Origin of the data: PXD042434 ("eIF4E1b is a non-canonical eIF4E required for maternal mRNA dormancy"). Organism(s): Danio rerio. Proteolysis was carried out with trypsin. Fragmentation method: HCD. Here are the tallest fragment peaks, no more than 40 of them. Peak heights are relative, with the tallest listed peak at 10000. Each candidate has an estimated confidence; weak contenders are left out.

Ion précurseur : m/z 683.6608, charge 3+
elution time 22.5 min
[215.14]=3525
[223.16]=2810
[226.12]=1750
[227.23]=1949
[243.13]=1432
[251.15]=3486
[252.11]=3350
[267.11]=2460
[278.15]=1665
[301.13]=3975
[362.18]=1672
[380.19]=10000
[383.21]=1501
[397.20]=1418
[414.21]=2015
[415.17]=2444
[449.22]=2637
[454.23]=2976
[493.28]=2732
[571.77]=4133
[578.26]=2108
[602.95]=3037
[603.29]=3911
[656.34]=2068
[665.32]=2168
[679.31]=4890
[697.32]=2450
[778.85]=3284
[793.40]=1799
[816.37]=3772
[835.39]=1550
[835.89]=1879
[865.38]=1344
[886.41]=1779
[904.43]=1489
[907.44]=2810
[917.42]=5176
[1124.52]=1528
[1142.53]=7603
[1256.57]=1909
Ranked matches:
  IEHLYHNPQTHTEGNMK - very high, 99%
PTMs: none
Formula: C88H133N27O28S
Monoisotopic mass: 2047.9534 Da
Taxon: Danio rerio
Assignments: 215.14 is a2, 223.16 is internal HL-CO, 226.12 is internal PQ, 243.13 is b2, 251.15 is internal HL, 252.11 is internal HN, 267.11 is internal EH, 278.15 is y2, 301.13 is internal YH, 362.18 is b3-H2O, 380.19 is b3, 397.20 is b6²⁺, 414.21 is internal HLY, 415.17 is internal YHN, 449.22 is y4, 454.23 is b7²⁺, 493.28 is b4, 571.77 is y10²⁺, 578.26 is y5, 602.95 is y15³⁺, 603.29 is y15³⁺ M+1, 656.34 is b5, 679.31 is y6, 697.32 is y12²⁺, 778.85 is y13²⁺, 793.40 is b6, 816.37 is y7, 835.39 is y14²⁺, 835.89 is y14²⁺ M+1, 886.41 is b15²⁺, 907.44 is b7, 917.42 is y8, 1124.52 is y10-H2O, 1142.53 is y10, 1256.57 is y11